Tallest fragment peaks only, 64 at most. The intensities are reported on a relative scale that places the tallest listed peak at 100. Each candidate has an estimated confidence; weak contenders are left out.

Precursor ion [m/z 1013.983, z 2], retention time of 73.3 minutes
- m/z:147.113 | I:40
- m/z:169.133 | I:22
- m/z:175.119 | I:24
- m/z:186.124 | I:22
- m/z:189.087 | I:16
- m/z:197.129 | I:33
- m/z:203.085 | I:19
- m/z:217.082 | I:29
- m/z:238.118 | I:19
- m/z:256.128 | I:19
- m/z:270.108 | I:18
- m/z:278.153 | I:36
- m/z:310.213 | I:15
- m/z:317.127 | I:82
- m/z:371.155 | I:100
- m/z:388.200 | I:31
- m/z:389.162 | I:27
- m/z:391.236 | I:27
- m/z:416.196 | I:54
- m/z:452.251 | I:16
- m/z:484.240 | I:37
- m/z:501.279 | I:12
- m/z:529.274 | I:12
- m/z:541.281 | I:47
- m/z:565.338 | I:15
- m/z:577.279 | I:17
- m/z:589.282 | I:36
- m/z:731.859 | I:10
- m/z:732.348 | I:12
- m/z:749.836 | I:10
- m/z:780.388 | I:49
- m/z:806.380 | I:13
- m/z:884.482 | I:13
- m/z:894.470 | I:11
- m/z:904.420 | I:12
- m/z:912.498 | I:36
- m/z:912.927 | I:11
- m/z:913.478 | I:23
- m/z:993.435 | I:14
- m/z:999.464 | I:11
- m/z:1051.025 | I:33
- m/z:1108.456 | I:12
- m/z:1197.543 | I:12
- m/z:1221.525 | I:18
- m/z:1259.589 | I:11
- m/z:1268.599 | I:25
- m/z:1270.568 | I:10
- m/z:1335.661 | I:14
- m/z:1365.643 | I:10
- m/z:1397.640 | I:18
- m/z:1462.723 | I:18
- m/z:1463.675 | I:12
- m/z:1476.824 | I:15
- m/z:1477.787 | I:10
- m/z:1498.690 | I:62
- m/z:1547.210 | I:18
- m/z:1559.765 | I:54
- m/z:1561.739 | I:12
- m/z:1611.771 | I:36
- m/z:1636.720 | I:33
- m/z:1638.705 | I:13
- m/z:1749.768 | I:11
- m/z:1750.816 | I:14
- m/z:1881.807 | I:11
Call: AMNVLTEAEERYNDLMK (very strong)
Formula: C85H139N23O30S2
Share of listed intensity explained: 35%
Cleavages seen: 10 of 16
Organism: Mus musculus
Order taken from the database: A1-M2, E9-D14
Peak assignments:
- m/z:147.113 | I:40 | label:y1
- m/z:169.133 | I:22 | label:?
- m/z:175.119 | I:24 | label:?
- m/z:186.124 | I:22 | label:?
- m/z:189.087 | I:16 | label:?
- m/z:197.129 | I:33 | label:?
- m/z:203.085 | I:19 | label:b2
- m/z:217.082 | I:29 | label:?
- m/z:238.118 | I:19 | label:?
- m/z:256.128 | I:19 | label:?
- m/z:270.108 | I:18 | label:?
- m/z:278.153 | I:36 | label:y2
- m/z:310.213 | I:15 | label:?
- m/z:317.127 | I:82 | label:b3
- m/z:371.155 | I:100 | label:?
- m/z:388.200 | I:31 | label:a4
- m/z:389.162 | I:27 | label:?
- m/z:391.236 | I:27 | label:y3
- m/z:416.196 | I:54 | label:b4
- m/z:452.251 | I:16 | label:?
- m/z:484.240 | I:37 | label:?
- m/z:501.279 | I:12 | label:?
- m/z:529.274 | I:12 | label:b5
- m/z:541.281 | I:47 | label:?
- m/z:565.338 | I:15 | label:?
- m/z:577.279 | I:17 | label:?
- m/z:589.282 | I:36 | label:?
- m/z:731.859 | I:10 | label:?
- m/z:732.348 | I:12 | label:?
- m/z:749.836 | I:10 | label:y12 2+
- m/z:780.388 | I:49 | label:?
- m/z:806.380 | I:13 | label:y13 2+
- m/z:884.482 | I:13 | label:?
- m/z:894.470 | I:11 | label:?
- m/z:904.420 | I:12 | label:y15-NH3 2+
- m/z:912.498 | I:36 | label:?
- m/z:912.927 | I:11 | label:y15 2+
- m/z:913.478 | I:23 | label:?
- m/z:993.435 | I:14 | label:?
- m/z:999.464 | I:11 | label:?
- m/z:1051.025 | I:33 | label:?
- m/z:1108.456 | I:12 | label:?
- m/z:1197.543 | I:12 | label:y9
- m/z:1221.525 | I:18 | label:?
- m/z:1259.589 | I:11 | label:?
- m/z:1268.599 | I:25 | label:y10
- m/z:1270.568 | I:10 | label:?
- m/z:1335.661 | I:14 | label:?
- m/z:1365.643 | I:10 | label:?
- m/z:1397.640 | I:18 | label:y11
- m/z:1462.723 | I:18 | label:?
- m/z:1463.675 | I:12 | label:?
- m/z:1476.824 | I:15 | label:?
- m/z:1477.787 | I:10 | label:?
- m/z:1498.690 | I:62 | label:y12
- m/z:1547.210 | I:18 | label:?
- m/z:1559.765 | I:54 | label:?
- m/z:1561.739 | I:12 | label:?
- m/z:1611.771 | I:36 | label:y13
- m/z:1636.720 | I:33 | label:b14
- m/z:1638.705 | I:13 | label:?
- m/z:1749.768 | I:11 | label:?
- m/z:1750.816 | I:14 | label:?
- m/z:1881.807 | I:11 | label:?

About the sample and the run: Taxonomy: Mus musculus. Sample conditions: material: nuclear extract; extract: GFP-trap immunoprecipitate. The peptides result from digestion with trypsin. Spectra were acquired by HCD fragmentation; the instrument was Q Exactive HF-X.